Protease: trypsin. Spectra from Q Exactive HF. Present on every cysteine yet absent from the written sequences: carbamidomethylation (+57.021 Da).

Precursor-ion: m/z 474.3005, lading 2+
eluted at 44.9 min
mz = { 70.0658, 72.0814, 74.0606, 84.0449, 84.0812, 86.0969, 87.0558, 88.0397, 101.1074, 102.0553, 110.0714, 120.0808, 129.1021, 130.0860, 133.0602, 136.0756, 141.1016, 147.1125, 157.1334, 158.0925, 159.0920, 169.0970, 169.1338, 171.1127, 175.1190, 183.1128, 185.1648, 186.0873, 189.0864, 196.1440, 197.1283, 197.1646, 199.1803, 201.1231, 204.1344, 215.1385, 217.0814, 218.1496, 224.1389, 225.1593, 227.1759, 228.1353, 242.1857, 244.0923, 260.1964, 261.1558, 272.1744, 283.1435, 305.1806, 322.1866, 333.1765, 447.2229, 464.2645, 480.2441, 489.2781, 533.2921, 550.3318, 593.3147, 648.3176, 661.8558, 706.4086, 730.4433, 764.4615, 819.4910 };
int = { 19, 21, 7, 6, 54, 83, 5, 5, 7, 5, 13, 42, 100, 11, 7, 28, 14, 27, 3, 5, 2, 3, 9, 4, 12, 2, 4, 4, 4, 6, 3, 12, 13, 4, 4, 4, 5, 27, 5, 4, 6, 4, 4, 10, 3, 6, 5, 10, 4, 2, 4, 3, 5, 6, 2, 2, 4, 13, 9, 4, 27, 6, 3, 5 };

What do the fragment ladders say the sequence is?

The precursor at m/z 474.3005 with charge 2+ has a neutral mass of 946.586 Da.

y series, reading in from the C-terminus, initial value water plus a proton (19.018):
y1 147.1125: +128.0947 = K
y2 218.1496: +71.0371 = A
y3 333.1765: +115.0269 = D
y4 480.2441: +147.0676 = F
y6 706.4086: +226.1645 = tentatively L/I + L/I
y7 819.4910: +113.0824 = L/I
MH+ - last y ion: 128.10 = K

The b ions, taken from the N-terminus, build up from a proton (1.007):
b2 242.1857: +241.1784 = a gap, perhaps K + L/I
b? 730.4433: +488.2576 = a gap that this step does not resolve
Beyond the last b ion, up to the whole peptide (MH+, less water): 199.14 = a gap, perhaps A + K

Result: KL{226.1645}FDAK, incomplete where a mass is shown. Read L as L or I.

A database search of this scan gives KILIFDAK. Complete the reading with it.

LI accounts for the 226.1645 gap (calc. 226.168).
Peptide mass: 946.585 Da (calculated).

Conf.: firm
Peak annotations: 129.1021 is y(1)-H2O; 86.0969 is immonium L/I; 84.0812 is immonium K-NH3; 120.0808 is immonium F; 706.4086 is y(6); 218.1496 is y(2); 147.1125 is y(1); 130.0860 is y(1)-NH3; 101.1074 is a(1); 480.2441 is y(4); 730.4433 is b(6); 819.4910 is y(7); 88.0397 is immonium D; 242.1857 is b(2); 333.1765 is y(3); 201.1231 is y(2)-NH3; 225.1593 is b(2)-NH3; 447.2229 is internal-IFDA